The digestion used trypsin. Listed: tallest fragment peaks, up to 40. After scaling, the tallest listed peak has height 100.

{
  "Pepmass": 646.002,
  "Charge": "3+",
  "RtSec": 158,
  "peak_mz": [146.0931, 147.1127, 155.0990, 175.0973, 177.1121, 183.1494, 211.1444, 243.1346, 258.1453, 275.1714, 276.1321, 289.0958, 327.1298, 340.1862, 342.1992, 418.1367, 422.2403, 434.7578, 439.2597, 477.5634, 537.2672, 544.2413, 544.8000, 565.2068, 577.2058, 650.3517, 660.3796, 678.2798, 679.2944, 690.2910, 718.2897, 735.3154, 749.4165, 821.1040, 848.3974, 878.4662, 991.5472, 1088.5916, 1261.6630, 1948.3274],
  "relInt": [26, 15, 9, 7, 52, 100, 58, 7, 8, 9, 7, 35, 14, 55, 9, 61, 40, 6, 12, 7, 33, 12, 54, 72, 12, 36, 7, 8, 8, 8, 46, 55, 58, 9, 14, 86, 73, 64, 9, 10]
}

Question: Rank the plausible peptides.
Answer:
#1 [Carbamidomethyl]-AC[Carbamidomethyl]EFLGIPLEVLDFQK [85%]

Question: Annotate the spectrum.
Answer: int(IP-CO) at 183.1494; y7 at 878.4662; y8 at 991.5472; b4 at 565.2068; y9 at 1088.5916; b3 at 418.1367; int(IP) at 211.1444; y6 at 749.4165; b6 at 735.3154; int(PLE) at 340.1862; y9^2 at 544.8000; y3 at 422.2403; y5 at 650.3517; b2 at 289.0958; y4 at 537.2672; y1 at 147.1127; b7 at 848.3974; int(PLEV) at 439.2597; y2 at 275.1714; int(LEV) at 342.1992; y2-NH3 at 258.1453; int(FQ) at 276.1321; int(LE) at 243.1346

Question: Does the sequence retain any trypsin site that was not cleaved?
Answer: No, none.

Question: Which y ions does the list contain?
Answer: y1, y2, y3, y4, y5, y6, y7, y8 and y9.

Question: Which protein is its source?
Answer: tRNA-specific 2-thiouridylase MnmA (mnmA, O25893, Helicobacter pylori), residues 51 to 66.